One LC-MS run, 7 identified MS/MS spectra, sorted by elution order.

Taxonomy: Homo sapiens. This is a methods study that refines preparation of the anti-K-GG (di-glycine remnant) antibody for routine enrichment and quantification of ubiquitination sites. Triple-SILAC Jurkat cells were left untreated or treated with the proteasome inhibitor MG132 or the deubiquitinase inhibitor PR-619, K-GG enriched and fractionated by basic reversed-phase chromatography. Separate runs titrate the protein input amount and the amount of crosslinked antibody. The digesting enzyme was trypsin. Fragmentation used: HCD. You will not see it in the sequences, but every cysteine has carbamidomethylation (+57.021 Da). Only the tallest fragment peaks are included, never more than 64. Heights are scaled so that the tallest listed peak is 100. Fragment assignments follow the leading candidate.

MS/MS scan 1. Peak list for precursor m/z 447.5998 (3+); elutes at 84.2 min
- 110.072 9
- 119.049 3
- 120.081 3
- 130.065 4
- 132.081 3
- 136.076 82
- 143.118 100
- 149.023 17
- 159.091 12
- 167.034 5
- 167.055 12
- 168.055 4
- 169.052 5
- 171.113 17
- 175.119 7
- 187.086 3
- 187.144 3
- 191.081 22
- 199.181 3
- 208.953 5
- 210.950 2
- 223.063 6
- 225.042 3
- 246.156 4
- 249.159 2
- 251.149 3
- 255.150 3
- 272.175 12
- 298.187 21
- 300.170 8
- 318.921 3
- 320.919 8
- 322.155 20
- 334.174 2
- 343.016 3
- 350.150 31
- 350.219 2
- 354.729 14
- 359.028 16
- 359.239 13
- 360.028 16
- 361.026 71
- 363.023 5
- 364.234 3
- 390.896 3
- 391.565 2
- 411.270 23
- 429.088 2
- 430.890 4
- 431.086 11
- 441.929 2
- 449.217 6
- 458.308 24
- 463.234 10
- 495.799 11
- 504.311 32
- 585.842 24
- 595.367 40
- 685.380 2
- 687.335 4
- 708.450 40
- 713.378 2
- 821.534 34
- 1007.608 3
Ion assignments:
y1 +R	175.119
y2 +A	246.156
y3 +I	359.239
y4 +V	458.308
y5 +H	595.367
y5²⁺	298.187
y6 +L	708.450
y6²⁺	354.729
y7 +L	821.534
y7²⁺	411.270
y8 +W	1007.608
y8²⁺	504.311
y9²⁺ +Y	585.842
y9³⁺	390.896
b2 +GL	171.113
b3 +Y	334.174
y8-NH3²⁺	495.799
a2	143.118
int(LH)	251.149
int(WL-CO)	272.175
int(WL)	300.170
int(YW-CO)	322.155
int(YW)	350.150
int(LHV)	350.219
int(LLH)	364.234
int(LYW)	463.234
imm H	110.072
imm Y	136.076
imm W	159.091
Assignment: GLYWLLHVIAR
Probability correct: 99%
Mods: none | Chemical formula: C66H101N17O13 | Taxon: Homo sapiens | Order not fixed by the main ion series: G1-L2

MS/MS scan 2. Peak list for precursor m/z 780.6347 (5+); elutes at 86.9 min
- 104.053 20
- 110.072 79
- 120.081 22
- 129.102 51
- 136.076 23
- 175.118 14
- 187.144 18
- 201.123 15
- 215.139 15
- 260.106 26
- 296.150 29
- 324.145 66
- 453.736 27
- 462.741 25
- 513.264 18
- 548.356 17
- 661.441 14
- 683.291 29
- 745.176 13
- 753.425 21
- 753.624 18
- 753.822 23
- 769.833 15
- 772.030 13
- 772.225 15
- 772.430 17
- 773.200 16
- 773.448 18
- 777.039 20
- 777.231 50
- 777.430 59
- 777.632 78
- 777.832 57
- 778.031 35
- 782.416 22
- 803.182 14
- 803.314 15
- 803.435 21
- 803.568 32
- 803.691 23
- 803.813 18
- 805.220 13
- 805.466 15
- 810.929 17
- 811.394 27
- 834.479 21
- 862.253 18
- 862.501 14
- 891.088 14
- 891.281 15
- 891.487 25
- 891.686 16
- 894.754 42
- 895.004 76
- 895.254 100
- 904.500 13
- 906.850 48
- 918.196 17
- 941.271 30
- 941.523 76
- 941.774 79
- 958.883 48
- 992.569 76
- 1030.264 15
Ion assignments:
y1 +R	175.118
y4 +IFL	548.356
y5 +I	661.441
y23³⁺	906.850
y25³⁺ +GV	958.883
y26³⁺ +T	992.569
y27³⁺ +L	1030.264
b2 +HW	324.145
b5 +MLD	683.291
b6 +K	811.394
b7²⁺ +L	462.741
b8²⁺ +T	513.264
b7-H2O²⁺	453.736
a2	296.150
precursor-H2O⁵⁺	777.039
precursor-NH3⁵⁺	777.231
imm M	104.053
imm H	110.072
imm F	120.081
precursor-NH3⁵⁺ iso1	777.430
precursor-NH3⁵⁺ iso2	777.632
precursor-NH3⁵⁺ iso3	777.832
Assignment: HWMLDKLTGVFAPRPSTGPHKLRECLPLIIFLR
Probability correct: 90%
Mods: only the fixed ones | Chemical formula: C181H288N50O42S2 | Taxon: Homo sapiens | Order not fixed by the main ion series: H1-W2, M3-D5, G9-V10, F11-L28, I30-L32

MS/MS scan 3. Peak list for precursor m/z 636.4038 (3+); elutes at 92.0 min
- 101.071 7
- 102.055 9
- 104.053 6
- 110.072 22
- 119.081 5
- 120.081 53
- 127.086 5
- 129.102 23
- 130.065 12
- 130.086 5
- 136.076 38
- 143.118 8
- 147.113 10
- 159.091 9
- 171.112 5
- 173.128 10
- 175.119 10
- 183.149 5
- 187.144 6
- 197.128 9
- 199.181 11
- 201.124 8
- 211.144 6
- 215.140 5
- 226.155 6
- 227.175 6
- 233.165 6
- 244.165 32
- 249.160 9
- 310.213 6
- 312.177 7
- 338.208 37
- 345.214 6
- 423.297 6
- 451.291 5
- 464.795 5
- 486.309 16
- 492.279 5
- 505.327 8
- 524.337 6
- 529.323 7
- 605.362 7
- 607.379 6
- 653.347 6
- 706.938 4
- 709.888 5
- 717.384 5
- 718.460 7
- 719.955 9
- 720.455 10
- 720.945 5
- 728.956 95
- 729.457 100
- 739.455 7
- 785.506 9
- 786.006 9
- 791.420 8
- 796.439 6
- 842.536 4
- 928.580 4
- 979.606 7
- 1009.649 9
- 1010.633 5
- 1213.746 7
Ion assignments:
y1 +K	147.113
y2 +P	244.165
y3 +T	345.214
y4 +F	492.279
y5 +I	605.362
y8 +PLI	928.580
y8²⁺	464.795
y12²⁺	728.956
y13²⁺ +L	785.506
b3 +[Gln->pyro-Glu]-QIL	338.208
b4 +L	451.291
b8	979.606
y1-H2O	129.102
y1-NH3	130.086
y2-H2O	226.155
y12-H2O²⁺	719.955
a2	197.128
a3	310.213
a4	423.297
int(LP-CO)	183.149
int(IL-CO)	199.181
int(LP)	211.144
int(IL)	227.175
int(PFRK)	529.323
imm Q	101.071
imm F	120.081
y12-H2O²⁺ iso1	720.455
y12²⁺ iso1	729.457
y13²⁺ iso1	786.006
Assignment: [Gln->pyro-Glu]-QILLPFRKPLIIFTPK
Probability correct: 99%
Mods: cyclisation to pyroglutamate on the N-terminus | Chemical formula: C96H155N21O19 | Order not fixed by the main ion series: Q1-L3, P5-K8, P9-I11

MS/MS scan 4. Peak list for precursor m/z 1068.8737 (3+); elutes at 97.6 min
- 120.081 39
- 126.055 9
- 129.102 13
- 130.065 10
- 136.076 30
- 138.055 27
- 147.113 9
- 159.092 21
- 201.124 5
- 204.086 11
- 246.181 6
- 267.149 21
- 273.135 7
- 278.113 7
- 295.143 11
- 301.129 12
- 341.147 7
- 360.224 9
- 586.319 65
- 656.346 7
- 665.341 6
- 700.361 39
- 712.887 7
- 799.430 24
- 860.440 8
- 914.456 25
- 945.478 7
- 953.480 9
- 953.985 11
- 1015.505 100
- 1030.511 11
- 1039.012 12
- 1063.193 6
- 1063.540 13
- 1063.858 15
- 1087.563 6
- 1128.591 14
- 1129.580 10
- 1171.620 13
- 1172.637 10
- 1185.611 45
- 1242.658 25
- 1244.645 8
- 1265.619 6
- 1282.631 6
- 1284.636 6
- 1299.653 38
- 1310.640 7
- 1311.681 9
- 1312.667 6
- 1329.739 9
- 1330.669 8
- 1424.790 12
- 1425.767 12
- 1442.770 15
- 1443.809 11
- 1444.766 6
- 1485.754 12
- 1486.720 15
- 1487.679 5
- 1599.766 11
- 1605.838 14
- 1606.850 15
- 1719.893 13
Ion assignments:
y1 +K	147.113
y2 +V	246.181
y3 +N	360.224
y5 +PE	586.319
y6 +N	700.361
y7 +V	799.430
y8 +D	914.456
y9 +T	1015.505
y10 +I	1128.591
y11 +G	1185.611
y12 +N	1299.653
y14 +NW	1599.766
y23²⁺	1312.667
b2 +FF	295.143
b10	1171.620
b11 +A	1242.658
b12²⁺ +S	665.341
b13 +L	1442.770
b14 +Y	1605.838
b15 +N	1719.893
b15²⁺	860.440
b16²⁺ +W	953.480
b18²⁺ +NG	1039.012
y1-H2O	129.102
y12-NH3	1282.631
b12-H2O	1311.681
b12-H2O²⁺	656.346
b13-NH3	1425.767
b13-H2O²⁺	712.887
b18-NH3²⁺	1030.511
a2	267.149
precursor-NH3³⁺	1063.193
int(SL)	201.124
int(NW-CO)	273.135
int(YN)	278.113
int(NW)	301.129
int(NPE)	341.147
imm F	120.081
imm Y	136.076
imm W	159.092
b16²⁺ iso1	953.985
b14 iso1	1606.850
Assignment: FFTGQLLNHIASLYNWNGITDVNPENVK
Probability correct: 99%
Mods: none | Chemical formula: C147H218N38O43 | Taxon: Homo sapiens | Order not fixed by the main ion series: T3-Q5, L6-I10, P24-E25

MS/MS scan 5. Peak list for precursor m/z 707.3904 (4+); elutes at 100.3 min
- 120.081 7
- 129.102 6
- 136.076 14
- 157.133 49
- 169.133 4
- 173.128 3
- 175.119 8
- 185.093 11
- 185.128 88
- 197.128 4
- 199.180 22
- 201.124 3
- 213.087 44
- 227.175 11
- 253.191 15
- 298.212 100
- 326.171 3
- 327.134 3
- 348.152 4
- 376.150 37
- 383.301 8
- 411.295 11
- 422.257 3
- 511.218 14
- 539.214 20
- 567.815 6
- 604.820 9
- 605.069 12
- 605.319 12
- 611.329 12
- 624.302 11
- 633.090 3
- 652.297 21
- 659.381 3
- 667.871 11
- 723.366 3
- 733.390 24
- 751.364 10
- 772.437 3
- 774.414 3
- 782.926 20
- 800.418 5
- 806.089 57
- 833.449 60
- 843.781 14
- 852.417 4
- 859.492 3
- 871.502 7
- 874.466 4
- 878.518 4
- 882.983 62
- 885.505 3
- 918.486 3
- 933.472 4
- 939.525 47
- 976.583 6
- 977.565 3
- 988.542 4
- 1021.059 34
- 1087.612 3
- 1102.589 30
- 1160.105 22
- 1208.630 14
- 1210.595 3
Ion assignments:
y1 +R	175.119
y9²⁺	567.815
y10²⁺ +S	611.329
y11²⁺ +L	667.871
y12²⁺ +M	733.390
y13²⁺ +V	782.926
y14²⁺ +T	833.449
y15²⁺ +V	882.983
y16²⁺ +L	939.525
y17²⁺ +Y	1021.059
y18²⁺ +Y	1102.589
y19²⁺ +D	1160.105
y20²⁺ +P	1208.630
y20³⁺	806.089
y21³⁺ +L	843.781
y21⁴⁺	633.090
b2 +AL	185.128
b3 +L	298.212
b4 +L	411.295
y13-NH3²⁺	774.414
y15-NH3²⁺	874.466
a2	157.133
a4	383.301
int(VT-CO)	173.128
int(PD-CO)	185.093
int(LL-CO)	199.180
int(VT)	201.124
int(PD)	213.087
int(LL)	227.175
int(LPD)	326.171
int(YY)	327.134
int(PDY)	376.150
int(PDYY)	539.214
int(PDYYL)	652.297
int(PDYYLV)	751.364
imm F	120.081
imm Y	136.076
Assignment: ALLLPDYYLVTVMLSGIKCPTFRR
Probability correct: 99%
Mods: only the fixed ones | Chemical formula: C131H212N32O33S2 | Taxon: Homo sapiens | Order not fixed by the main ion series: A1-L2, G16-R23

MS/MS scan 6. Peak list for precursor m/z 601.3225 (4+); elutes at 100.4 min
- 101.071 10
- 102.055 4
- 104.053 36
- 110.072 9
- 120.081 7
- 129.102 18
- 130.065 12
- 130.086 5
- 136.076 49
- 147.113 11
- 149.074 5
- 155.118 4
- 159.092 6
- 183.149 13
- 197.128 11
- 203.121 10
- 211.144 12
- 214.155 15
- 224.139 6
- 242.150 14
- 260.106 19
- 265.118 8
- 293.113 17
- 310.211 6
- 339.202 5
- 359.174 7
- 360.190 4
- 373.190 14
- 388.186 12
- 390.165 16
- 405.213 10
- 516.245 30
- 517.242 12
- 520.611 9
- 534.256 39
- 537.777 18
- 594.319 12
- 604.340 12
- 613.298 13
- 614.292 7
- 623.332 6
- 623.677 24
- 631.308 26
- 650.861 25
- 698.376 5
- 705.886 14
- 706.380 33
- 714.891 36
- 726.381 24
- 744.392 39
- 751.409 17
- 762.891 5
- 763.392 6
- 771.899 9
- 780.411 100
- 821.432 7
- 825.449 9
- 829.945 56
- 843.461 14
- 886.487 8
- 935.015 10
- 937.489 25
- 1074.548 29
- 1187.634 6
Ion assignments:
y1 +K	147.113
y5	604.340
y6 +F	751.409
y7 +W	937.489
y8 +H	1074.548
y8²⁺	537.777
y9 +I	1187.634
y9²⁺	594.319
y10²⁺ +L	650.861
y11²⁺ +Q	714.891
y12²⁺ +M	780.411
y12³⁺	520.611
y13²⁺ +V	829.945
y14²⁺ +L	886.487
y15²⁺ +P	935.015
y15³⁺	623.677
b2 +QL	242.150
b3 +Y	405.213
b4 +E	534.256
b5 +P	631.308
b6 +L	744.392
b7 +V	843.461
y1-H2O	129.102
y1-NH3	130.086
y11-H2O²⁺	705.886
y11-NH3²⁺	706.380
y12-NH3²⁺	771.899
y13-NH3²⁺	821.432
b2-H2O	224.139
b3-NH3	388.186
b4-H2O	516.245
b5-H2O	613.298
b6-H2O	726.381
b7-H2O	825.449
a1	101.071
a2	214.155
int(PL-CO)	183.149
int(PL)	211.144
int(MQ)	260.106
int(YE-CO)	265.118
int(YE)	293.113
int(PLV)	310.211
int(VMQ)	359.174
int(MQL)	373.190
int(YEP)	390.165
imm E	102.055
imm M	104.053
imm H	110.072
imm F	120.081
imm Y	136.076
imm W	159.092
Assignment: QLYEPLVMQLIHWFTNNKK
Probability correct: 99%
Mods: none | Chemical formula: C113H172N28O28S | Taxon: Homo sapiens | Order not fixed by the main ion series: Q1-L2, T15-K18

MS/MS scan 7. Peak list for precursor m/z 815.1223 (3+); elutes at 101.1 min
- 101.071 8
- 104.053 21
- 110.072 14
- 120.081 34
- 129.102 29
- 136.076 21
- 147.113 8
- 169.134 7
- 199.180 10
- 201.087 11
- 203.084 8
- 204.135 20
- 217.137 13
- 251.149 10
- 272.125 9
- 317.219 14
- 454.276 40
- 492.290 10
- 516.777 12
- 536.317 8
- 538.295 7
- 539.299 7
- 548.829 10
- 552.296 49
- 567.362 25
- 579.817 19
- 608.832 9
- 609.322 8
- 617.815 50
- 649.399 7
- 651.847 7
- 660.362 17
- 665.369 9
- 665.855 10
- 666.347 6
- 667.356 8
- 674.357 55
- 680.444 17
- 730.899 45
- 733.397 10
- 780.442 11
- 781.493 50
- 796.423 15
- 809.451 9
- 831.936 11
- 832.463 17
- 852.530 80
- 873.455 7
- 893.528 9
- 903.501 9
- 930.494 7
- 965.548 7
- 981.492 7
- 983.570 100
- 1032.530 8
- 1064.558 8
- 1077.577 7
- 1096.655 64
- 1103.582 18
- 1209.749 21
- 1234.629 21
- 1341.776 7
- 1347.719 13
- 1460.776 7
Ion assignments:
y1 +K	147.113
y2 +G	204.135
y3 +L	317.219
y4 +H	454.276
y5 +L	567.362
y6 +I	680.444
y7 +T	781.493
y8 +A	852.530
y9 +M	983.570
y9²⁺	492.290
y10 +L	1096.655
y10²⁺	548.829
y11 +L	1209.749
b2²⁺ +KK	129.102
b6	733.397
b7 +V	832.463
b8 +A	903.501
b9²⁺ +E	516.777
b10 +A	1103.582
b10²⁺	552.296
b11 +M	1234.629
b11²⁺	617.815
b12 +L	1347.719
b12²⁺	674.357
b13 +L	1460.776
b13²⁺	730.899
b14²⁺ +M	796.423
b15²⁺ +A	831.936
y9-H2O	965.548
b16-H2O²⁺	873.455
b17-NH3²⁺	930.494
precursor-NH3³⁺	809.451
int(AE)	201.087
int(AM)	203.084
int(LH)	251.149
int(AEA)	272.125
imm Q	101.071
imm M	104.053
imm H	110.072
imm F	120.081
Assignment: KKQNSFVAEAMLLMATILHLGK
Probability correct: 99%
Mods: none | Chemical formula: C110H187N29O29S2 | Taxon: Homo sapiens | Order not fixed by the main ion series: Q3-F6